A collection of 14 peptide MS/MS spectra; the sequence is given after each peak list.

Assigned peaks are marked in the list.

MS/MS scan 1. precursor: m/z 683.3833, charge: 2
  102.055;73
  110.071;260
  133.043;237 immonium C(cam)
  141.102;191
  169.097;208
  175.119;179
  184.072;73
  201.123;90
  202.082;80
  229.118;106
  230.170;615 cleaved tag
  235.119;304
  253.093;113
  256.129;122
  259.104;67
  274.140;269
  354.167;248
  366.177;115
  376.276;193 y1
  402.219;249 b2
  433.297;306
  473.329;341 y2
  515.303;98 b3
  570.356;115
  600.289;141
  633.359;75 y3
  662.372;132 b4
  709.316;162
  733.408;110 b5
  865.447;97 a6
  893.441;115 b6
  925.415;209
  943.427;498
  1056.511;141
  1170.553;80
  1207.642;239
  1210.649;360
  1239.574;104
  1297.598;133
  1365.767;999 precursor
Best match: (tmt)-GDLFAC(cam)PK(tmt) (almost certain, 99%)
Bond coverage: 6 of 7 | Neutral mass: 1364.752 Da | Order taken from the database: G1-D2

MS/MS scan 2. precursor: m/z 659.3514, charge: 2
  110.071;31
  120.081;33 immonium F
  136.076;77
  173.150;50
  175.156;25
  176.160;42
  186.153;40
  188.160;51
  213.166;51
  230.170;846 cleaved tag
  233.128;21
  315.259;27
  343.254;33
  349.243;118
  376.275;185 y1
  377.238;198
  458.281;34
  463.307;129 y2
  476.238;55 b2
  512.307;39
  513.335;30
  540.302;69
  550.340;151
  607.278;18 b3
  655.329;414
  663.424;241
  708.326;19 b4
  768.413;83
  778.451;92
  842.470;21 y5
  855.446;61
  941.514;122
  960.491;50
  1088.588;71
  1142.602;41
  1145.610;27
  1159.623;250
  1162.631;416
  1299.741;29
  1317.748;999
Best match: (tmt)-MDMTFSK(tmt) (highly likely, 90%)
Bond coverage: 5 of 6 | Neutral mass: 1316.688 Da | Order taken from the database: M1-D2

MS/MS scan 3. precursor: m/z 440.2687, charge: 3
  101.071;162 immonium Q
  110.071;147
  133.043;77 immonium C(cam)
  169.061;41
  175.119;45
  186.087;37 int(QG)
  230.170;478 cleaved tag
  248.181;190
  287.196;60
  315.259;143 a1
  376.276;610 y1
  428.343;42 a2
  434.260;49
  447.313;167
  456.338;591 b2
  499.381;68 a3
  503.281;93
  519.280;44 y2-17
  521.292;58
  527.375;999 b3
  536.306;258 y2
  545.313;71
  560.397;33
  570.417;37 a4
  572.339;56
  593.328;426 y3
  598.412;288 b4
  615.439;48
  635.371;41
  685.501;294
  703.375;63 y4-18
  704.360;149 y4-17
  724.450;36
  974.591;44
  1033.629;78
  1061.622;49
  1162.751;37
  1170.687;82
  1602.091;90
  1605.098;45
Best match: (tmt)-ILAAQGC(cam)K(tmt) (almost certain, 99%)
Bond coverage: 6 of 7 | Neutral mass: 1317.784 Da | Order taken from the database: I1-L2

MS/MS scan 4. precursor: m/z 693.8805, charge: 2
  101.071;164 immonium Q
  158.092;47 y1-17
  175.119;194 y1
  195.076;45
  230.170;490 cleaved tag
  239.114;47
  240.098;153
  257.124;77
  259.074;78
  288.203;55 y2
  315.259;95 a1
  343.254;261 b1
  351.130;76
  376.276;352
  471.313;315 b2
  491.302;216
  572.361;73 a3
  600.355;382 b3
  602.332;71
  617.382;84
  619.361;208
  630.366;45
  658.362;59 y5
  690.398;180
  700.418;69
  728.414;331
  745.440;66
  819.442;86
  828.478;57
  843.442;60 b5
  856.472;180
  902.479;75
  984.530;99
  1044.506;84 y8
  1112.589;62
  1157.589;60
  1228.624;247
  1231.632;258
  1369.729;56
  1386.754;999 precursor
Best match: (tmt)-LQEENQQLR (almost certain, 99%)
Bond coverage: 7 of 8 | Neutral mass: 1385.746 Da | Order taken from the database: none

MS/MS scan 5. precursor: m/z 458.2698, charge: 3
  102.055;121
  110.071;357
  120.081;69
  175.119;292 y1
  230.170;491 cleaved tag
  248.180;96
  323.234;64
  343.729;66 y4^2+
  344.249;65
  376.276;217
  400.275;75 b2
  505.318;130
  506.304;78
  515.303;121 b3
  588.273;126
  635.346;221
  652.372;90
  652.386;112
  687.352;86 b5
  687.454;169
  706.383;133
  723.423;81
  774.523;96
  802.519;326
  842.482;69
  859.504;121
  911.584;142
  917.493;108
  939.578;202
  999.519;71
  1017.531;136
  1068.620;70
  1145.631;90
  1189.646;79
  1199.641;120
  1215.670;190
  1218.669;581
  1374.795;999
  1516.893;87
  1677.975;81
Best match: (tmt)-GLDGDK(tmt)GPR (highly likely, 90%)
Bond coverage: 4 of 8 | Neutral mass: 1371.788 Da | Order taken from the database: G1-L2, G4-D5, K6-P8

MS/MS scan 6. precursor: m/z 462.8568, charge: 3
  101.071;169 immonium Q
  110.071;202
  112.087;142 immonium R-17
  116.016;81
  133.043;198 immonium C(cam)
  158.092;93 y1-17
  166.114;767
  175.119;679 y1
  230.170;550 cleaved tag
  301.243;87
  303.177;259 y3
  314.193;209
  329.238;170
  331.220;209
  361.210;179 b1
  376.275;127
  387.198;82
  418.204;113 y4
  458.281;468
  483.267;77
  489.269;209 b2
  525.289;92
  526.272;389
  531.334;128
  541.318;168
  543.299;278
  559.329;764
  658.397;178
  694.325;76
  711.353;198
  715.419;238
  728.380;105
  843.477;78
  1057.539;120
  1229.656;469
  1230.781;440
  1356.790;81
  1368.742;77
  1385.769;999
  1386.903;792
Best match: (tmt)-MQC(cam)C(cam)C(cam)DAGR (highly likely, 90%)
Bond coverage: 5 of 8 | Neutral mass: 1385.549 Da | Order taken from the database: A7-G8

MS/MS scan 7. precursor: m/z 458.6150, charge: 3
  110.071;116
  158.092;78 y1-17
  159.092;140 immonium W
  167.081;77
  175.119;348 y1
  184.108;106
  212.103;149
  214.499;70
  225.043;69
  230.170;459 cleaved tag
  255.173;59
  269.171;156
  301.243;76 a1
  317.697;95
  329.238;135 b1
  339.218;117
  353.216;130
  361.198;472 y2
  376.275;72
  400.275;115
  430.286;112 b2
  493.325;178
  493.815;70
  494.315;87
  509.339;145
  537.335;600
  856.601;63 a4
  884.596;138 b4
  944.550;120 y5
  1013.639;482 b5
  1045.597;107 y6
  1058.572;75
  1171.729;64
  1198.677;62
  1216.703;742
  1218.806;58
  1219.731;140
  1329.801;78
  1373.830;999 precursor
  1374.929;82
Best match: (tmt)-VTPK(tmt)EWR (almost certain, 98%)
Bond coverage: 5 of 6 | Neutral mass: 1372.823 Da | Order taken from the database: P3-K4

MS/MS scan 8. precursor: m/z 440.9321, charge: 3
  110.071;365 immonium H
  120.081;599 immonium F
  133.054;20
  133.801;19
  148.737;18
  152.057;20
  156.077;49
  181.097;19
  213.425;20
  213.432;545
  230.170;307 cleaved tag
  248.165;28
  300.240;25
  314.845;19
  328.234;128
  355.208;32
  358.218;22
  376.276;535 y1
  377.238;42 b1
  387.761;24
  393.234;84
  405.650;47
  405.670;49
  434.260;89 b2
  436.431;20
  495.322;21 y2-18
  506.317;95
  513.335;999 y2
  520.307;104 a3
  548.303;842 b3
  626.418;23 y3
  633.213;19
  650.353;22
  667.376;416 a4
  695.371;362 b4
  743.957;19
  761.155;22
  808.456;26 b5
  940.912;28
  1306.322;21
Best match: (tmt)-FGNFIHK(tmt) (almost certain, 99%)
Bond coverage: 6 of 6 | Neutral mass: 1319.774 Da | Order taken from the database: none

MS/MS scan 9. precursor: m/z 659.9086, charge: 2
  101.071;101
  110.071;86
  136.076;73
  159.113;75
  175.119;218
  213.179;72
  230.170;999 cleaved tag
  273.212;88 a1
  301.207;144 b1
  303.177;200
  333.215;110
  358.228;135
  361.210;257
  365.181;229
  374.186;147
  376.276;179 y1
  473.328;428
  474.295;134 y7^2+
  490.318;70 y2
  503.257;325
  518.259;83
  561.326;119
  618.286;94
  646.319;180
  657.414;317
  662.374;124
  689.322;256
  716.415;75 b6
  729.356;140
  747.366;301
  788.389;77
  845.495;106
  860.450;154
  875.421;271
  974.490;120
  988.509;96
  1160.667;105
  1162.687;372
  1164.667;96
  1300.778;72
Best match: (tmt)-AAGSSLLNK(tmt) (highly likely, 90%)
Bond coverage: 5 of 8 | Neutral mass: 1317.803 Da | Order taken from the database: G3-L6

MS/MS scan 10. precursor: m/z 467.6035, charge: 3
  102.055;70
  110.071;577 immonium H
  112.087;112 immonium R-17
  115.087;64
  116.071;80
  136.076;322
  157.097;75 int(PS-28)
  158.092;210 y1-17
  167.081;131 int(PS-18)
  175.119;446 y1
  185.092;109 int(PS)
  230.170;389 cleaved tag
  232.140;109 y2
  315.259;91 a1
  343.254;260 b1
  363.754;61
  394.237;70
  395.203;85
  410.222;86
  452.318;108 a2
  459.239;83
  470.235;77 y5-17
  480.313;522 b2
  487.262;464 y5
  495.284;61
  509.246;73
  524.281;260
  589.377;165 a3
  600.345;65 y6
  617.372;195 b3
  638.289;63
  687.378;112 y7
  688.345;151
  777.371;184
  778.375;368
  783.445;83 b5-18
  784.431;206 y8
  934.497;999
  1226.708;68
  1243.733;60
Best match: (tmt)-IHHPSLPASGR (almost certain, 99%)
Bond coverage: 8 of 10 | Neutral mass: 1399.789 Da | Order taken from the database: P7-S9

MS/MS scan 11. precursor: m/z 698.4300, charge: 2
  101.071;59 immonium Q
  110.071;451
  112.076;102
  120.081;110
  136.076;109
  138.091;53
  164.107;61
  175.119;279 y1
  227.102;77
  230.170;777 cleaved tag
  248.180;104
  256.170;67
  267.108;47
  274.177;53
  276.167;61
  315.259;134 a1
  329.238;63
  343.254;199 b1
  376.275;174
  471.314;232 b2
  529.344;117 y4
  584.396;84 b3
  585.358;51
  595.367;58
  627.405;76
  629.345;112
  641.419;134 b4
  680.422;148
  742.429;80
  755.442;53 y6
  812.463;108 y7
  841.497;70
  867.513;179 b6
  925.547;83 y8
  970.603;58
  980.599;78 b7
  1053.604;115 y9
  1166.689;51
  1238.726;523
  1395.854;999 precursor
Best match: (tmt)-LQLGPEILQR (almost certain, 99%)
Bond coverage: 7 of 9 | Neutral mass: 1394.845 Da | Order taken from the database: P5-E6, L8-Q9

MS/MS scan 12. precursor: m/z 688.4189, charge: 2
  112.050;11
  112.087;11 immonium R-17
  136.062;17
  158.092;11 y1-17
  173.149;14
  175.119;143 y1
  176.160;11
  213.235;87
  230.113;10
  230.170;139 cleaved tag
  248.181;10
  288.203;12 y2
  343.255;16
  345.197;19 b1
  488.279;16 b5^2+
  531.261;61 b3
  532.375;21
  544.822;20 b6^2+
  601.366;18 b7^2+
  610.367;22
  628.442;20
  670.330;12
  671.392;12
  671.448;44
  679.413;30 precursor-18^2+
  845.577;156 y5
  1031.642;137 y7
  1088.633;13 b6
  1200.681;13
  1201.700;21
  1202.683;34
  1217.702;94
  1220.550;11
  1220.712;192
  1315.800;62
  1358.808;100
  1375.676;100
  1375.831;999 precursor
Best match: (tmt)-DADK(tmt)SIIR (almost certain, 98%)
Bond coverage: 5 of 7 | Neutral mass: 1374.823 Da | Order taken from the database: A2-D3, K4-S5

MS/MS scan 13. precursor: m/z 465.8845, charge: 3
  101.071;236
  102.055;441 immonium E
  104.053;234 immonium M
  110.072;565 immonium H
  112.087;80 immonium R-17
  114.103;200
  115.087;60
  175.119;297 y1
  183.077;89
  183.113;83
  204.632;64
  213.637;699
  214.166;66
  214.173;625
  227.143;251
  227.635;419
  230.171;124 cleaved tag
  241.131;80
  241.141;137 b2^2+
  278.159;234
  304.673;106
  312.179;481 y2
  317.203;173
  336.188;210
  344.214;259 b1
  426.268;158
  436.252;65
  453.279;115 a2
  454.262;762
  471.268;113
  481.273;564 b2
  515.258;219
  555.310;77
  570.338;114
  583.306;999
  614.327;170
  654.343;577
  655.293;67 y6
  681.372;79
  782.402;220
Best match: (tmt)-NHMENGGDHR (almost certain, 99%)
Bond coverage: 5 of 9 | Neutral mass: 1394.632 Da | Order taken from the database: M3-E4, N5-D8

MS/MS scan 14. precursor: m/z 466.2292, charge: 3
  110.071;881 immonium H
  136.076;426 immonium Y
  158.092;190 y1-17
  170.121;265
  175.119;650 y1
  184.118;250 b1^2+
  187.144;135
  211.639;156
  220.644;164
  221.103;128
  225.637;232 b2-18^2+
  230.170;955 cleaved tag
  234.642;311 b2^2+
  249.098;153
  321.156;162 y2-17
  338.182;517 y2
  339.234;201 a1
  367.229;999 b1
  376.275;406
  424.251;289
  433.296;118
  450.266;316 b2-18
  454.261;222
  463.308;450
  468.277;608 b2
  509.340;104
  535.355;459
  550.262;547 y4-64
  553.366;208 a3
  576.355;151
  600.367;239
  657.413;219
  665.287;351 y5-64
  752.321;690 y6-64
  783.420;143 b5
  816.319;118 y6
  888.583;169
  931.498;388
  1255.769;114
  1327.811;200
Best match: (tmt)-HTLSDM(ox)EYR (almost certain, 99%)
Bond coverage: 6 of 8 | Neutral mass: 1395.666 Da | Order taken from the database: S4-D5, M6-E7

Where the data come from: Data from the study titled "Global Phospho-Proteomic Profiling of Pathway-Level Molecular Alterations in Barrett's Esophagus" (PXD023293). The biological source of the sample is Homo sapiens. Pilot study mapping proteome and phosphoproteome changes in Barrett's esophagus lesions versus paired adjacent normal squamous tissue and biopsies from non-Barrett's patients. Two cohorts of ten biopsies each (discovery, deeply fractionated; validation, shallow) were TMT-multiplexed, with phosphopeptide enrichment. The sample was digested using trypsin. Analysis was carried out on Q Exactive HF-X. Multiply charged fragments may be listed at their singly charged m/z, since the data were charge-deconvoluted.